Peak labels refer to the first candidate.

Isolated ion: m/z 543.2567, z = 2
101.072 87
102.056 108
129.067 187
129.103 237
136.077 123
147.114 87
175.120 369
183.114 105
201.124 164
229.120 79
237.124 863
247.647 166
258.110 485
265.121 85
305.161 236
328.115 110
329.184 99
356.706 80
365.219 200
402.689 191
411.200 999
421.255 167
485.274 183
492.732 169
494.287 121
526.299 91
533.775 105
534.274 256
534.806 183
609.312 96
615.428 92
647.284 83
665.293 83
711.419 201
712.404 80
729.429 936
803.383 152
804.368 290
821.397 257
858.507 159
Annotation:
y6++	411.200
a2	237.124
y1	175.120
y6-NH3	804.368
y6	821.397
y4++	305.161
y6-NH3++	402.689
y7++	492.732
y6-H2O	803.383
immonium Y	136.077
y3	494.287
internal-PDD	328.115
y4	609.312
b2	265.121
internal-PDDYR	647.284
Matches:
1. TYPDDYRR | probable
Mods: none; Chemical formula: C47H68N14O16; Calculated mass: 1084.4938 Da; Intensity explained: 47%; Cleavages seen: 5 of 7; Observed mass: 1084.499 Da; Order not shown by the fragments: P3-D4, Y6-R7

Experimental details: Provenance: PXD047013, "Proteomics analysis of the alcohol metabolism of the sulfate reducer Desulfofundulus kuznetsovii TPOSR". Sample organism: Desulfofundulus sp. TPOSR. Sample conditions: strain: TPOSR (DSM 110707); genome: GCF_011393055.1; material: cells; treatment: lactate (20 mM) as electron donor; time: mid-exponential phase. Proteins were cut into peptides with trypsin. MS2 spectra: HCD, acquired on Orbitrap Exploris 480.